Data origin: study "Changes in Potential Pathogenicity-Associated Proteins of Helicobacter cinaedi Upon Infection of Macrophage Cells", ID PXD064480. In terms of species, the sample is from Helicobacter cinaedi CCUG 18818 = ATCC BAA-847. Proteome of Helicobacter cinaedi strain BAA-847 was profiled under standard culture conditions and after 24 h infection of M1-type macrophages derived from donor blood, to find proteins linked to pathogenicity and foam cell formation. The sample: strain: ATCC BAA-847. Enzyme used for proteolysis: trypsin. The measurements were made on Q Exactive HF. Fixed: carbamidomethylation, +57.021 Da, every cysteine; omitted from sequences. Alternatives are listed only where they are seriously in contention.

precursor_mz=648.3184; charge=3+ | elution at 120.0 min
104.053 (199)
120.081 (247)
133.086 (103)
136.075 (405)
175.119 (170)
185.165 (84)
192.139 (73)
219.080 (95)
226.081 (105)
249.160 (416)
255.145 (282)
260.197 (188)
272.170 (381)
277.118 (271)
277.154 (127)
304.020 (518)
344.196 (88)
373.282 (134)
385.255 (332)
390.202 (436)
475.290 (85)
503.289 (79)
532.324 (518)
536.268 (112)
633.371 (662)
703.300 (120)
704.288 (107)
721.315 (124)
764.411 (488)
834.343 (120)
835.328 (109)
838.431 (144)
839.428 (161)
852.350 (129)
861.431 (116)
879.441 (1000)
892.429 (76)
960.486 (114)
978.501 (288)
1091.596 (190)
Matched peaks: y_1 +R = 175.119, y_2 +P = 272.170, y_3 +L = 385.255, y_4 +F = 532.324, y_5 +T = 633.371, y_6 +M = 764.411, y_7 +D = 879.441, y_8 +V = 978.501, y_9 +L = 1091.596, b_2 +YL = 277.154, b_7 = 721.315, b_8 +M = 852.350, y_2-NH3 = 255.145, y_7-H2O = 861.431, b_7-H2O = 703.300, b_7-NH3 = 704.288, b_8-H2O = 834.343, b_8-NH3 = 835.328, a_2 = 249.160, imm. M = 104.053, imm. F = 120.081, imm. Y = 136.075
Call: YLTGDNGMLVDMTFLPR
Conf.: confident, 99%
Modifications: none | Molecular formula: C86H135N21O26S2 | Calculated monoisotopic mass: 1941.9329 Da | Precursor mass error: +0.3 ppm